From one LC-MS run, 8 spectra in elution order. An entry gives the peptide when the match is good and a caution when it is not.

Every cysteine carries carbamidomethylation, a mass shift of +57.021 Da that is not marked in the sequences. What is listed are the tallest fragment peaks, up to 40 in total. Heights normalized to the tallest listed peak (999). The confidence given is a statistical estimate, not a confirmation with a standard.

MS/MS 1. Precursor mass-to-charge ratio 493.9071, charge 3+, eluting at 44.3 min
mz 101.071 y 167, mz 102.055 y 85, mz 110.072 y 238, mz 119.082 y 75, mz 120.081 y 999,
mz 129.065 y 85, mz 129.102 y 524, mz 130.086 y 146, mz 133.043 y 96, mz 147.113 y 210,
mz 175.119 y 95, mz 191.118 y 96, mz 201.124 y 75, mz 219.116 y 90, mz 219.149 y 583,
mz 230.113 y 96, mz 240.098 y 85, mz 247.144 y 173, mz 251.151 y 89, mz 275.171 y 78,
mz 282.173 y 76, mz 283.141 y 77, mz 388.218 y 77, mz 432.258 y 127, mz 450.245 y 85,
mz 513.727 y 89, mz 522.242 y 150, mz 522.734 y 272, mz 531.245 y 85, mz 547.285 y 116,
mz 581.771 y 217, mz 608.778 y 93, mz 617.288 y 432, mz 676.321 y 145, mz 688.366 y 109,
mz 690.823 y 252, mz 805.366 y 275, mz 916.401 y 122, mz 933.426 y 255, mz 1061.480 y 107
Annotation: y1+ +K at 147.113, y3+ +RE at 432.258, y5+ +ED at 676.321, y6+ +E at 805.366, y8+ +QQ at 1061.480, y8++ at 531.245, y9++ +T at 581.771, y10++ +A at 617.288, y11++ +F at 690.823, b2+ +VF at 247.144, b5+ +ATQ at 547.285, b8+ +QEE at 933.426, y1-H2O+ at 129.102, y1-NH3+ at 130.086, y8-H2O++ at 522.242, y8-NH3++ at 522.734, y10-NH3++ at 608.778, b8-NH3+ at 916.401, a2+ at 219.149, internal TQ at 230.113, immonium Q at 101.071, immonium E at 102.055, immonium F at 120.081
Possible identities:
* VFATQQEEDREK, almost certain, 99%
Residues the ladder does not order: R10-E11

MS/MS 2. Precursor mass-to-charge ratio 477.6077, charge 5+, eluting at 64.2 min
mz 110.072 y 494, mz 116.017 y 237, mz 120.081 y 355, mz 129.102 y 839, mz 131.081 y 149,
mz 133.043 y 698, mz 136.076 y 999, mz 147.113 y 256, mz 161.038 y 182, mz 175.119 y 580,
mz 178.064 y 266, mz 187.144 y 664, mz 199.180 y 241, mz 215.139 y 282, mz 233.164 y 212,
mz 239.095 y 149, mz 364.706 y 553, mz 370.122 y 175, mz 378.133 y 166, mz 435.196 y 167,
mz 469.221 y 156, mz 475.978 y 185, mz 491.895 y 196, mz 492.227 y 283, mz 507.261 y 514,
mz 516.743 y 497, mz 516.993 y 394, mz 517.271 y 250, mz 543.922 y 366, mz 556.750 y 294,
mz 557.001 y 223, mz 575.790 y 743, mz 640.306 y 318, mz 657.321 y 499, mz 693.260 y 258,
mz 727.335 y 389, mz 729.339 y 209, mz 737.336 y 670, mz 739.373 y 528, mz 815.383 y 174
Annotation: y1+ +R at 175.119, y4+ +ENV at 517.271, y8++ at 507.261, y9++ +H at 575.790, y10++ +Y at 657.321, y11++ +C at 737.336, y11+++ at 491.895, y13++ +GV at 815.383, y13+++ at 543.922, b5++ at 378.133, a1+ at 133.043, internal YRN(+0.98) at 435.196, immonium H at 110.072, immonium Y at 136.076, y11+++ M+1 at 492.227
Possible identities:
* CCYRN(+0.98)GVCYHQRPDENVR, highly likely, 90%
Residues the ladder does not order: C1-N5, G6-V7, Q11-D14, E15-V17

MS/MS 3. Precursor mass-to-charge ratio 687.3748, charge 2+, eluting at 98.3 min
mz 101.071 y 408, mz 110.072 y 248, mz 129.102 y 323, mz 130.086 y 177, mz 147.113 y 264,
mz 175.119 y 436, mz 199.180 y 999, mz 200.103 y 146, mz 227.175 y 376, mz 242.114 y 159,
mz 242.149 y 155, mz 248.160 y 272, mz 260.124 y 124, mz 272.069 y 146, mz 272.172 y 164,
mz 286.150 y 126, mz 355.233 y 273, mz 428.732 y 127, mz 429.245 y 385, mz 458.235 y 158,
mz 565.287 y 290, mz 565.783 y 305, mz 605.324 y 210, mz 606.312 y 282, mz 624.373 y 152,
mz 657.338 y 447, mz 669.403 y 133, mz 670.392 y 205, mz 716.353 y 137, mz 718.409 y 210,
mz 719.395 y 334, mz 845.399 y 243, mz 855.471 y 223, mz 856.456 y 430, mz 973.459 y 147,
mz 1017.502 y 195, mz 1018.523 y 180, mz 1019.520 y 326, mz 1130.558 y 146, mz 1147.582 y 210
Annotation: y1+ +K at 147.113, y2+ +T at 248.160, y5+ +TQQ(+0.98) at 606.312, y6+ +L at 719.395, y7+ +H at 856.456, y7++ at 428.732, y8+ +Y at 1019.520, y9+ +Q at 1147.582, b2+ +LI at 227.175, b3+ +Q at 355.233, y1-H2O+ at 129.102, y1-NH3+ at 130.086, y9-NH3+ at 1130.558, y9-H2O++ at 565.287, y9-NH3++ at 565.783, b10-H2O++ at 605.324, a2+ at 199.180, internal IQ at 242.149, immonium Q at 101.071, immonium H at 110.072
Possible identities:
* LIQYHLTQQ(+0.98)TK, about even, 55%
* LIQYHLTQ(+0.98)QTK, about even, 45%
These differ only in where the modification sits.

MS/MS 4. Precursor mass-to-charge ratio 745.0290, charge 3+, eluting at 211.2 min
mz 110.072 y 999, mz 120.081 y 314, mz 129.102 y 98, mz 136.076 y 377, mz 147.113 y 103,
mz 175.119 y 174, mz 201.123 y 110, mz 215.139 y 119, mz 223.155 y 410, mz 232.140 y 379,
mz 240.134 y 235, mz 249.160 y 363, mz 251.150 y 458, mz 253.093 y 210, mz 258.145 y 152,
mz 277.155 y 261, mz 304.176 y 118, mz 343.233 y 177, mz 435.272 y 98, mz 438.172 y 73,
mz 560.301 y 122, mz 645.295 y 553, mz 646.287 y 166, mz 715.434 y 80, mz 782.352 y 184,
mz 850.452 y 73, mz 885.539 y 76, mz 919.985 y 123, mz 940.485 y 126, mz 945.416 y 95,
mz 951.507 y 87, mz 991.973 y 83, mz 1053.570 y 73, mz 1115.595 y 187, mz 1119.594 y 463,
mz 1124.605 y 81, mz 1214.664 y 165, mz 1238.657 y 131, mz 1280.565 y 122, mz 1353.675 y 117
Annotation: y1+ +R at 175.119, y2+ +G at 232.140, y6+ at 645.295, y7+ +H at 782.352, y8+ +Y at 945.416, y11+ +TSF at 1280.565, y18++ at 991.973, b2+ +HL at 251.150, b3-H2O+ at 304.176, a2+ at 223.155, internal SI at 201.123, internal IT at 215.139, immonium H at 110.072, immonium F at 120.081, immonium Y at 136.076
Possible identities:
* HLAGLFNSITSFYHPSNN(+0.98)GR, highly likely, 90%
Residues the ladder does not order: H1-L2, A3-I9, T10-F12, P15-N18

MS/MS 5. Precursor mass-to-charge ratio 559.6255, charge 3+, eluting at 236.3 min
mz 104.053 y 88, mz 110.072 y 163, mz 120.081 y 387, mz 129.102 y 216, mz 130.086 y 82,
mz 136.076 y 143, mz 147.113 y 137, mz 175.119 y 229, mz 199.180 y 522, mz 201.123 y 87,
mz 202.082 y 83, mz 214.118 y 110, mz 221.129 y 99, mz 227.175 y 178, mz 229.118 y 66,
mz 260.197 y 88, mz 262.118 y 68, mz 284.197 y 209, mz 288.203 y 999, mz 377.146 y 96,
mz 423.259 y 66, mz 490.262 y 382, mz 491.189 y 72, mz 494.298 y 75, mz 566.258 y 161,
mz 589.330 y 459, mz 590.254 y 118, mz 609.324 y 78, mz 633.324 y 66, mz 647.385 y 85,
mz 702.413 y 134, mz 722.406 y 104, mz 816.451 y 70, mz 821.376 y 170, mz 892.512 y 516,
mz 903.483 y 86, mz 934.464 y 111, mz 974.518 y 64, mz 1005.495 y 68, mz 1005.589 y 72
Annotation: y1+ +R at 175.119, y2+ +I at 288.203, y4+ +SD at 490.262, y5+ +V at 589.330, y6+ +L at 702.413, y7+ +N at 816.451, y8+ +S at 903.483, y9+ +A at 974.518, b2+ +VN at 214.118, b5+ +FND at 590.254, internal DI-CO at 201.123, internal SN at 202.082, internal DI at 229.118, internal NF at 262.118, internal FND at 377.146, internal NFND at 491.189, immonium F at 120.081
Possible identities:
* VNFNDIASNLVSDIR, almost certain, 99%
Residues the ladder does not order: V1-N2, F3-D5, S12-D13

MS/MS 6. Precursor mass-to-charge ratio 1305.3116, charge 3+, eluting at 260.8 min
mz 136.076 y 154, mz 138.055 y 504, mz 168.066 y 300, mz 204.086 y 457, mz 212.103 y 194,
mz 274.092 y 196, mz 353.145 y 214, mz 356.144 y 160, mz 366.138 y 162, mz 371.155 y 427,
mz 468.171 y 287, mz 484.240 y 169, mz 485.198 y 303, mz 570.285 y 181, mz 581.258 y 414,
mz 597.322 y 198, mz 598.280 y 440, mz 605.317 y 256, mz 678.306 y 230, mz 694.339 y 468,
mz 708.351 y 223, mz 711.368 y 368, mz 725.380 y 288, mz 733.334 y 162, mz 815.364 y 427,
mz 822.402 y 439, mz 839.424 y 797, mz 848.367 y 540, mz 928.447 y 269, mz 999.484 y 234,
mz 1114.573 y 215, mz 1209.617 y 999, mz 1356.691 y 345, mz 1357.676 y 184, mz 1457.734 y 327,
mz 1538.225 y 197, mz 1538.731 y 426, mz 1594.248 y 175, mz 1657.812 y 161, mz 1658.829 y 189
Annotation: y6+ at 678.306, y7+ +H at 815.364, y8+ +L at 928.447, y9+ +A at 999.484, y11+ +PL at 1209.617, y11++ at 605.317, y12+ +F at 1356.691, y13+ +T at 1457.734, y20++ at 1114.573, y29++ at 1658.829, b2+ +NP at 212.103, b5+ +GTD at 485.198, b6+ +I at 598.280, b7+ +L at 711.368, b8+ +Q at 839.424, b4-NH3+ at 353.145, b5-NH3+ at 468.171, b6-NH3+ at 581.258, b7-NH3+ at 694.339, b8-NH3+ at 822.402, a6+ at 570.285, internal PEE at 356.144, internal PGTD at 371.155, internal PGTDI at 484.240, internal PGTDIL at 597.322, internal PEETYI at 733.334, immonium Y at 136.076
Possible identities:
* NPGTDILQPEETYIDPTMIQSLTFPLALHNQSSDK, highly likely, 90%
Residues the ladder does not order: N1-P2, G3-D5, P9-D15, P16-L22, P25-L26, N30-K35

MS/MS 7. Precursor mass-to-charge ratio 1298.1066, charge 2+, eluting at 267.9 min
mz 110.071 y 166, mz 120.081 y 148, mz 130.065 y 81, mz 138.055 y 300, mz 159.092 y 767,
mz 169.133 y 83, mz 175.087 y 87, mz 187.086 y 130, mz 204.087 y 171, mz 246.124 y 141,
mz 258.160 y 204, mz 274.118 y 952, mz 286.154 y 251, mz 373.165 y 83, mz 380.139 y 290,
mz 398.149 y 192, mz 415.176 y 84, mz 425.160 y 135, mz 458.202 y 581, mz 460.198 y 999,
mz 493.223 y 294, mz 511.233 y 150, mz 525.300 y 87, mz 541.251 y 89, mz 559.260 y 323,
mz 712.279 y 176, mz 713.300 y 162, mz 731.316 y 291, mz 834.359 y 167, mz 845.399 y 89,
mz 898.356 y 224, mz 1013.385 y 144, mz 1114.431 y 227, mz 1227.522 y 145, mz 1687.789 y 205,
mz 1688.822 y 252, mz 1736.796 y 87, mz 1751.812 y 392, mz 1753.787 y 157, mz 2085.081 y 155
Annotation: y6+ at 712.279, y7+ +W at 898.356, y8+ +D at 1013.385, y9+ +T at 1114.431, y10+ +L at 1227.522, y16+ at 1751.812, b2+ +SW at 274.118, b3+ +W at 460.198, b4+ +V at 559.260, b6+ +GD at 731.316, y7-CH4SO+ at 834.359, b4-H2O+ at 541.251, b6-H2O+ at 713.300, a2+ at 246.124, internal WV-CO at 258.160, internal WV at 286.154, internal WW at 373.165, internal WVGD at 458.202, internal PVSGAL at 525.300, immonium W at 159.092
Possible identities:
* SWWVGDIPVSGALLTDWSDDTM(+15.99)K, highly likely, 90%
Residues the ladder does not order: S1-W2, G5-D6, P8-L13, S18-K23

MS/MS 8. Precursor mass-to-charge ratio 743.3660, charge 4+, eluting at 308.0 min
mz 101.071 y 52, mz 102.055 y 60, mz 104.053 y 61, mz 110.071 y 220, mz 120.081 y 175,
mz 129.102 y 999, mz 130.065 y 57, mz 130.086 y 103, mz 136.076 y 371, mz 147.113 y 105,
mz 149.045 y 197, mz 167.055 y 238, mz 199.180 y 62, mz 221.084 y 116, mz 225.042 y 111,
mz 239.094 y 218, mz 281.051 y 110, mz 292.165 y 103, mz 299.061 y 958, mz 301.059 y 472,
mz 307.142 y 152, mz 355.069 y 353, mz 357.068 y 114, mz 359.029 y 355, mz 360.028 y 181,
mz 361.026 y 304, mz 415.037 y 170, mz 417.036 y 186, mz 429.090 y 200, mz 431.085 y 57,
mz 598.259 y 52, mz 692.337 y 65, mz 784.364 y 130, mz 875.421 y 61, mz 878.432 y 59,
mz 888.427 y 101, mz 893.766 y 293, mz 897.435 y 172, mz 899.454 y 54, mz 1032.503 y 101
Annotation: y1+ +K at 147.113, y2+ +C at 307.142, y4+ +YQ at 598.259, y6+ +SV at 784.364, y7+ +I at 897.435, y23+++ at 893.766, b2+ +YK at 292.165, y1-H2O+ at 129.102, y1-NH3+ at 130.086, immonium Q at 101.071, immonium E at 102.055, immonium H at 110.071, immonium F at 120.081, immonium Y at 136.076
Possible identities:
* YKGSVEFRN(+0.98)GQLVVDNHEISVYQCK, more likely than not, 65%
* YKGSVEFRNGQLVVDN(+0.98)HEISVYQCK, less likely, 15%
* YKGSVEFRNGQ(+0.98)LVVDNHEISVYQCK, less likely, 5%
These differ only in where the modification sits.

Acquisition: Derived from Homo sapiens. Protease: trypsin. Dissociation method: HCD.